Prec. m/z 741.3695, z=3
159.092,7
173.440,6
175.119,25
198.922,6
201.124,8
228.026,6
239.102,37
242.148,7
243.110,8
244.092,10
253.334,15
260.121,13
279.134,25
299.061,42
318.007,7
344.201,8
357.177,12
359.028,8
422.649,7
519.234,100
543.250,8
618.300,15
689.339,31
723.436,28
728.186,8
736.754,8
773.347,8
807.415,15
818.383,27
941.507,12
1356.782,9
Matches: {"AVNQILTFLEGSMEAVPC[Carbamidomethyl]SR": "high, 90%"}
Mods: carbamidomethylation on C18; Formula: C95H156N26O31S2; Mass error: -0.2 ppm; Matched intensity: 43%; From protein: Rab proteins geranylgeranyltransferase component A (NEMVEDRAFT_v1g80158, A7RFZ7); Location: 255-274; Neutral mass: 2221.087 Da
Identified fragments: y1 175.119, y4 519.234, y4^2+ 260.121, y5 618.300, y6 689.339, y7 818.383, internal QI 242.148, internal NQ 243.110

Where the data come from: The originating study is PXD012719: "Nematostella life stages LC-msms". Biological source: Nematostella vectensis. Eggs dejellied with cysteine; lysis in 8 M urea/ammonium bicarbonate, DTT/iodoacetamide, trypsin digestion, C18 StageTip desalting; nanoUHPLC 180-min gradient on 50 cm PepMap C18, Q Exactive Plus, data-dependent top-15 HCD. The peptides result from digestion with trypsin. The software merged each recognised isotope cluster into one peak at charge 1.